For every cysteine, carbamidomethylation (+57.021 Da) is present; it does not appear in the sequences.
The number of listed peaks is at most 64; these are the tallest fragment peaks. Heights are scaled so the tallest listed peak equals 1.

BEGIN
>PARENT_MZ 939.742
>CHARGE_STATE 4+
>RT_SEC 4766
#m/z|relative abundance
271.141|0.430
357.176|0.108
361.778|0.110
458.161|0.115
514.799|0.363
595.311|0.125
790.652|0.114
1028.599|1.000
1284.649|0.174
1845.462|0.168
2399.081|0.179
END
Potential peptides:
#1 GNVINLSLGFSHPVDHQLPAGITAECPTQTEIVLK (0.60)
#2 none of these (0.40)
Precursor neutral mass: 3754.939 Da
Fragment assignments: 271.141 = b3, 514.799 = y9++, 1028.599 = y9, 1284.649 = b25++

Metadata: Sample details: method: data-dependent acquisition. The protease used was trypsin. Acquired with HCD fragmentation.